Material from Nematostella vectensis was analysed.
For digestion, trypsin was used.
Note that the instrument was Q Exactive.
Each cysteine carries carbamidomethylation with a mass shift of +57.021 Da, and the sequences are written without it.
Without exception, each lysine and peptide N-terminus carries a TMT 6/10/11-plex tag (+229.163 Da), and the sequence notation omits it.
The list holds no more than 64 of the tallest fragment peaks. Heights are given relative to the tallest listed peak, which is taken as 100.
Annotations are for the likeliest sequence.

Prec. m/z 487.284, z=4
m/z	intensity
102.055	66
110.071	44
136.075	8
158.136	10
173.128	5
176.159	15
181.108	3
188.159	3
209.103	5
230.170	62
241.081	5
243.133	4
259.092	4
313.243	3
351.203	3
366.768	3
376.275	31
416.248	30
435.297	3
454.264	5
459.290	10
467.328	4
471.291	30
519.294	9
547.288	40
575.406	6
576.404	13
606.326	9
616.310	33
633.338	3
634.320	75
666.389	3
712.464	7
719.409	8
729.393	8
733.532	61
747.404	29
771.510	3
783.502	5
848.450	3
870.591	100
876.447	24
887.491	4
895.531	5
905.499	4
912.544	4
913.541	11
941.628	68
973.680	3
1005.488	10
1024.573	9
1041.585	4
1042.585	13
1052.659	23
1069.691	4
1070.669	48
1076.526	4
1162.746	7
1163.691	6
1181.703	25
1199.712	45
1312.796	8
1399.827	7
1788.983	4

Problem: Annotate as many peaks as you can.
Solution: y1 +K 376.28, y2 +K 733.53, y3 +H 870.59, y4 +A 941.63, y5 +E 1070.67, y6 +E 1199.71, y7 +L 1312.80, y8 +S 1399.83, b1 +W 416.25, b2 +M 547.29, b3 +S 634.32, b4 +L 747.40, b5 +E 876.45, b6 +E 1005.49, b7 +A 1076.53, y5-H2O 1052.66, y6-H2O 1181.70, b3-H2O 616.31, b4-H2O 729.39, a2 519.29, a3 606.33, a4 719.41, a5 848.45, internal-AH-CO 181.11, internal-AH 209.10, internal-EE-H2O 241.08, internal-LE 243.13, internal-EE 259.09, imm E 102.06, imm H 110.07, intact tag 230.17

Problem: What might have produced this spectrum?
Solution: WMSLEEAHKK, very strong

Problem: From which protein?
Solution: phosphoenolpyruvate carboxykinase (GTP) (NEMVEDRAFT_v1g166171, A7S417), residues 112 to 121; number of other genes with the same peptide: 1.

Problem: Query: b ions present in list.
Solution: b1, b2, b3, b4, b5, b6 and b7.

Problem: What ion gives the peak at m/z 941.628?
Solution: m/z 941.628: y4, the last 4 residues (AHKK), charge 1+.

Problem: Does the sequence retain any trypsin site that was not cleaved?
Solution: Missed cleavages: 1; C-terminal to K9.